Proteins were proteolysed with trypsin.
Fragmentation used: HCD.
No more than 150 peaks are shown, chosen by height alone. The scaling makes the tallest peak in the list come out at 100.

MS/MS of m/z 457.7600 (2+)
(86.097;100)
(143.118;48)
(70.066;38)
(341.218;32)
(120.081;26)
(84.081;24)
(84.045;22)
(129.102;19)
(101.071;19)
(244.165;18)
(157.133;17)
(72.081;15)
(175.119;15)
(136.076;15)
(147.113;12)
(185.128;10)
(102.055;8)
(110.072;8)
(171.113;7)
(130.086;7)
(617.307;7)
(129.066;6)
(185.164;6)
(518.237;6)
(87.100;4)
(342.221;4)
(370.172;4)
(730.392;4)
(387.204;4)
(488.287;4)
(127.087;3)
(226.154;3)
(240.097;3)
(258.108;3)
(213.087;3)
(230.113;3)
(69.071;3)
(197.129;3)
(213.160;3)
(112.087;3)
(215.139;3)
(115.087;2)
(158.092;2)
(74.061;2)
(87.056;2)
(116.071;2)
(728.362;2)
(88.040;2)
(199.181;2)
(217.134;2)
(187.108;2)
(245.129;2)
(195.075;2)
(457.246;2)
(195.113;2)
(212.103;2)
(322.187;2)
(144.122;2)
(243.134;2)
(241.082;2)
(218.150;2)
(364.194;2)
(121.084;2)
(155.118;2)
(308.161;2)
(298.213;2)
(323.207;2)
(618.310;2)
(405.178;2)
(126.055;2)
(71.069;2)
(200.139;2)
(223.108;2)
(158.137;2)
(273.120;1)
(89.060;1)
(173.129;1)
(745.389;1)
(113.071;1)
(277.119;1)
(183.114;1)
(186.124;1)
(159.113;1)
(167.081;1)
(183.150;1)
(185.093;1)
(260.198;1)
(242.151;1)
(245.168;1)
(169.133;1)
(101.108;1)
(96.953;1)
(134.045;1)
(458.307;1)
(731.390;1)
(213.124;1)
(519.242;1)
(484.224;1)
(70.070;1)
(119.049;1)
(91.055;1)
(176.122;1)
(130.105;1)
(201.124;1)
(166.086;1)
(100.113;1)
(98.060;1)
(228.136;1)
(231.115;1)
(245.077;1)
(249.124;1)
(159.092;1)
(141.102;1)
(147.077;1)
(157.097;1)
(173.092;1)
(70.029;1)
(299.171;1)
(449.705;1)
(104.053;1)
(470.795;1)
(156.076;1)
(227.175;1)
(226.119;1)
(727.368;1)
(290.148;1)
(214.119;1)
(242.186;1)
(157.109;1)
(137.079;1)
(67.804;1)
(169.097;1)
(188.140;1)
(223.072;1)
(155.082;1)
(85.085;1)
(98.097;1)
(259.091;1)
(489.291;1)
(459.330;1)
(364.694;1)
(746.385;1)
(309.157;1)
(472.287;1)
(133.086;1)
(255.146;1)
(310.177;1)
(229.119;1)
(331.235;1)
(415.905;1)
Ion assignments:
70.066: imm. P
71.069: imm. P M+1
72.081: imm. V
86.097: imm. L/I
87.100: imm. L/I M+1
88.040: imm. D
104.053: imm. M
112.087: imm. R-NH3
157.109: y1-H2O
157.133: a2
158.092: y1-NH3
158.137: a2 M+1
175.119: y1
176.122: y1 M+1
185.128: b2
273.120: y2-NH3
290.148: y2
298.213: b3
309.157: y5^2+
370.172: y3-NH3
518.237: y4
519.242: y4 M+1
617.307: y5
618.310: y5 M+1
730.392: y6
731.390: y6 M+1
Peptide matches:
1. AIIVMPDR, confident
Formula: C40H71N11O11S
Monoisotopic mass: 913.5055 Da
Precursor error: -0.1 ppm
Backbone bonds with an ion: 5 of 7
Observed mass: 913.505 Da
Residues the ladder does not order: A1-I2, M5-P6